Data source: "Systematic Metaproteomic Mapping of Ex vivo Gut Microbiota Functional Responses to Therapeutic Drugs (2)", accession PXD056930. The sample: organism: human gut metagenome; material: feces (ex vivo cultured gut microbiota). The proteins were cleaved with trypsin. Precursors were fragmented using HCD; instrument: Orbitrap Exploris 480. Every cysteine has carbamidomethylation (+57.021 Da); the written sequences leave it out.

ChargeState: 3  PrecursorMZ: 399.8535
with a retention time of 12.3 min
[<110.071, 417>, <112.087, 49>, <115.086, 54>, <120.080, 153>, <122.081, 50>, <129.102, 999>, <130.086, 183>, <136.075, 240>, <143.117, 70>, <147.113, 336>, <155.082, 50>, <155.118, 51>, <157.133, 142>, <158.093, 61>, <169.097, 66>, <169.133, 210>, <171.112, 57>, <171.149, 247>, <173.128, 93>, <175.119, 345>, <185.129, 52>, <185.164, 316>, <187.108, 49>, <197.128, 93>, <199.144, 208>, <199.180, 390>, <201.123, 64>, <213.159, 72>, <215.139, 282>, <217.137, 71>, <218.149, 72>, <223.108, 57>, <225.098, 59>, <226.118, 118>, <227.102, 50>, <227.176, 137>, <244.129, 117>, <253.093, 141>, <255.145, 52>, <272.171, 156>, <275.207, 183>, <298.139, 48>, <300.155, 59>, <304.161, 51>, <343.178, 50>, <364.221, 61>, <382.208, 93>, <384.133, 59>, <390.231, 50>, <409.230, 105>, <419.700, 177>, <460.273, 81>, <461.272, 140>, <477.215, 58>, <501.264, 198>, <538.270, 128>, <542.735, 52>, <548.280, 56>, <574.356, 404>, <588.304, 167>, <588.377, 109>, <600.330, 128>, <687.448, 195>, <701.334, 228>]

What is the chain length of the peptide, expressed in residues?
Peptide length = 9 residues.

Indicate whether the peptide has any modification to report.
Nope.

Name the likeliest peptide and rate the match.
1) LMDHYEHPR (0.99)

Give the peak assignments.
175.119 y1, 272.171 y2, 409.230 y3, 538.270 y4, 701.334 y5, 419.700 y6^2+, 477.215 y7^2+, 542.735 y8^2+, 158.093 y1-17, 255.145 y2-17, 217.137 a2, 384.133 internal MDH, 110.071 immonium H, 112.087 immonium R-17, 136.075 immonium Y

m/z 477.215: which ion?
The peak at m/z 477.215 is y7^2+: the last 7 residues (DHYEHPR), charge 2+.

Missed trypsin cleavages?
Count: 0.

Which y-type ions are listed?
y1, y2, y3, y4, y5, y6, y7 and y8.

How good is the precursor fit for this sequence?
m/z calculated: 399.8538. Resulting error: -0.8 ppm.